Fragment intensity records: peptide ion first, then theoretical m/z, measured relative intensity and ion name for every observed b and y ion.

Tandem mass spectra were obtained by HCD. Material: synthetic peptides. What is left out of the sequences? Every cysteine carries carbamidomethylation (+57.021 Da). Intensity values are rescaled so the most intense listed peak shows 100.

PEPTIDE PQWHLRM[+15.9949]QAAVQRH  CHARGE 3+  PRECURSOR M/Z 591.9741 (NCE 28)
838.931|27% [y(13)++]
809.923|4% [b(13)++]
774.902|100% [y(12)++]
681.862|38% [y(11)++]
662.341|8% [b(5)]
618.309|8% [b(10)++]
613.333|23% [y(10)++]
610.342|12% [y(5)]
582.790|15% [b(9)++]
556.791|15% [y(9)++]
549.257|4% [b(4)]
547.272|8% [b(8)++]
539.305|8% [y(4)]
412.198|8% [b(3)]
226.119|54% [b(2)]
156.077|27% [y(1)]

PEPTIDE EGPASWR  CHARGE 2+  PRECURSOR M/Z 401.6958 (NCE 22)
673.342|3% [y(6)]
616.320|13% [y(5)]
519.267|22% [y(4)]
448.230|86% [y(3)]
361.198|42% [y(2)]
337.174|6% [y(6)++]
308.664|100% [y(5)++]
187.071|2% [b(2)]
175.119|8% [y(1)]

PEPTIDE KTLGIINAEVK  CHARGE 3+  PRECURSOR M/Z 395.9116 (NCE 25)
740.466|2% [b(7)]
673.388|13% [y(6)]
626.424|9% [b(6)]
560.304|79% [y(5)]
513.340|100% [b(5)]
446.261|21% [y(4)]
400.255|25% [b(4)]
375.224|6% [y(3)]
343.234|2% [b(3)]
337.198|6% [y(6)++]
280.656|2% [y(5)++]
246.181|17% [y(2)]
230.150|2% [b(2)]
147.113|5% [y(1)]

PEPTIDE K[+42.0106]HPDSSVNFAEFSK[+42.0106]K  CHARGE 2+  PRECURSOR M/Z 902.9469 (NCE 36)
1497.722|14% [y(13)]
1285.642|5% [y(11)]
1254.575|2% [b(11)]
1198.610|2% [y(10)]
1125.532|1% [b(10)]
1012.510|6% [y(8)]
907.427|6% [b(8)]
898.467|5% [y(7)]
817.894|2% [y(14)++]
793.384|1% [b(7)]
751.398|6% [y(6)]
680.361|8% [y(5)]
551.319|12% [y(4)]
527.751|2% [b(9)++]
404.250|13% [y(3)]
317.218|16% [y(2)]
308.172|100% [b(2)]
147.113|5% [y(1)]

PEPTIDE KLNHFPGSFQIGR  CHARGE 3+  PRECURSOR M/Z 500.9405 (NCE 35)
1028.531|2% [b(9)]
1008.526|5% [y(9)]
881.463|7% [b(8)]
861.458|100% [y(8)]
764.405|70% [y(7)]
707.383|34% [y(6)]
640.357|34% [b(5)]
620.352|33% [y(5)]
573.296|3% [y(10)++]
514.769|3% [b(9)++]
504.767|4% [y(9)++]
493.288|81% [b(4)]
473.283|58% [y(4)]
441.235|9% [b(8)++]
431.233|64% [y(8)++]
397.719|5% [b(7)++]
369.208|5% [b(6)++]
356.229|4% [b(3)]
345.224|52% [y(3)]
320.682|6% [b(5)++]
310.679|3% [y(5)++]
247.148|11% [b(4)++]
242.186|3% [b(2)]
232.140|29% [y(2)]
175.119|44% [y(1)]

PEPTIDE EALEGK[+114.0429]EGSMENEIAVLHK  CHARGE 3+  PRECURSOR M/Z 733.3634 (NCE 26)
1456.710|7% [y(13)]
1327.667|8% [y(12)]
1183.614|5% [y(10)]
1146.510|5% [b(10)]
1052.573|18% [y(9)]
1015.469|10% [b(9)]
999.502|45% [y(17)++]
942.960|53% [y(16)++]
923.531|36% [y(8)]
878.438|100% [y(15)++]
871.416|8% [b(7)]
849.928|22% [y(14)++]
809.488|23% [y(7)]
759.822|13% [b(13)++]
742.373|7% [b(6)]
728.859|26% [y(13)++]
680.445|48% [y(6)]
664.337|11% [y(12)++]
638.280|6% [b(11)++]
592.311|6% [y(10)++]
567.361|64% [y(5)]
526.790|8% [y(9)++]
500.235|5% [b(5)]
496.324|19% [y(4)]
462.269|14% [y(8)++]
443.214|11% [b(4)]
405.248|3% [y(7)++]
397.256|30% [y(3)]
314.171|21% [b(3)]
284.172|25% [y(2)]
201.087|52% [b(2)]
147.113|17% [y(1)]

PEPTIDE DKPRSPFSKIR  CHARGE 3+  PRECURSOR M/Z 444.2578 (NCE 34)
834.483|2% [y(7)]
747.451|2% [y(6)]
650.398|2% [y(5)]
544.322|100% [y(9)++]
503.330|9% [y(4)]
495.796|2% [y(8)++]
341.188|2% [b(6)++]
288.203|4% [y(2)]
244.129|3% [b(2)]
175.119|18% [y(1)]

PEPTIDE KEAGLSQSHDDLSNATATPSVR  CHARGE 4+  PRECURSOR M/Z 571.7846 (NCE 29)
863.406|7% [b(17)++]
827.887|6% [b(16)++]
802.442|3% [y(8)]
777.363|43% [b(15)++]
741.845|64% [b(14)++]
731.405|28% [y(7)]
719.345|6% [y(21)+++]
714.378|7% [b(7)]
684.823|22% [b(13)++]
641.307|32% [b(12)++]
630.357|61% [y(6)]
609.622|3% [b(18)+++]
586.320|3% [b(6)]
584.765|26% [b(11)++]
559.320|54% [y(5)]
552.260|13% [b(16)+++]
527.252|3% [b(10)++]
518.578|7% [b(15)+++]
499.287|5% [b(5)]
458.272|100% [y(4)]
386.203|2% [b(4)]
361.219|7% [y(3)]
329.182|2% [b(3)]
280.164|9% [y(5)++]
274.187|2% [y(2)]
258.145|2% [b(2)]
229.640|30% [y(4)++]
175.119|8% [y(1)]

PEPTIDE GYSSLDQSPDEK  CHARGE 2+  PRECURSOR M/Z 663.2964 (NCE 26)
1179.480|13% [b(11)]
1105.501|41% [y(10)]
1050.438|40% [b(10)]
935.411|7% [b(9)]
751.326|12% [b(7)]
553.254|94% [y(10)++]
391.182|39% [y(3)]
276.155|72% [y(2)]
221.092|100% [b(2)]
147.113|32% [y(1)]

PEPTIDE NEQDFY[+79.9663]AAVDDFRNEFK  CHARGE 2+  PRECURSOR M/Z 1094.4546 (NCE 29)
1554.662|19% [y(12)]
1311.633|67% [y(11)]
1240.596|53% [y(10)]
1169.559|52% [y(9)]
1070.490|100% [y(8)]
1019.351|18% [b(8)]
955.463|49% [y(7)]
948.313|19% [b(7)]
877.276|20% [b(6)]
851.369|44% [y(13)++]
840.436|96% [y(6)]
487.178|45% [b(4)]
372.151|15% [b(3)]
294.181|55% [y(2)]
244.093|23% [b(2)]
147.113|11% [y(1)]